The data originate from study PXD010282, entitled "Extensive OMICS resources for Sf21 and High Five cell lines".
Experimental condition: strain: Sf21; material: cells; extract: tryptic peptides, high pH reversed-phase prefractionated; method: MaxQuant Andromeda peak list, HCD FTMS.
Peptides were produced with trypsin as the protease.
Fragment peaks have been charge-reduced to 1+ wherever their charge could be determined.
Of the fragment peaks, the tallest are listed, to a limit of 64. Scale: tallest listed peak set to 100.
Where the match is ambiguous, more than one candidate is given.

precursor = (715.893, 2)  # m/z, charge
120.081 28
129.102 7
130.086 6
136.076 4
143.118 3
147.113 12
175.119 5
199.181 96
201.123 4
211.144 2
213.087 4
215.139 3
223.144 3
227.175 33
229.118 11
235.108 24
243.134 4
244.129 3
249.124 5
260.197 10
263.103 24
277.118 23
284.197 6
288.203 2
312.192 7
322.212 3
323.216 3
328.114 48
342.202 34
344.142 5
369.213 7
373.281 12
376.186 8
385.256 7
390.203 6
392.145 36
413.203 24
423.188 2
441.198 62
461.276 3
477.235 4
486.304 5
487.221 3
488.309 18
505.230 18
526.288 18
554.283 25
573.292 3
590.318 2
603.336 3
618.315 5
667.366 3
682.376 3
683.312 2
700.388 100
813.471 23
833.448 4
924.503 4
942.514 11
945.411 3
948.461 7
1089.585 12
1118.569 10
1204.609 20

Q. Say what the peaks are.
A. y1 +K (147.113); y2 +I (260.197); y3 +L (373.281); y4 +D (488.309); y5 +D (603.336); y6 +P (700.388); y7 +I (813.471); y8 +E (942.514); y9 +F (1089.585); y10 +D (1204.609); b2 +IL (227.175); b3 +D (342.202); b5 +FE (618.315); y1-H2O (129.102); y1-NH3 (130.086); y6-H2O (682.376); y8-H2O (924.503); a2 (199.181); a5 (590.318); int LD-CO (201.123); int IP (211.144); int PD (213.087); int EI-CO (215.139); int LD (229.118); int DF-CO (235.108); int EI (243.134); int FE-CO (249.124); int DF (263.103); int FE (277.118); int PDD (328.114); int LDF (376.186); int FEI (390.203); int DFE (392.145); int IPDD (441.198); int LDFE (505.230); int PDDLI (554.283); imm F (120.081)

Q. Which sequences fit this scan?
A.
* ILDFEIPDDLIK | almost certain, 99%

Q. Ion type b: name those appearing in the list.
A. b2, b3 and b5.

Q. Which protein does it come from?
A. Activating signal cointegrator 1 (LOC118266361, A0A9R0EWS9, Spodoptera frugiperda), residues 14 to 25; number of other genes with the same peptide: 2.

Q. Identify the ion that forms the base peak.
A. At m/z 700.388 the ion is y6, which denotes the last 6 residues (PDDLIK), charge 1+.

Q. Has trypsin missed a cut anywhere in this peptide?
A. None were missed.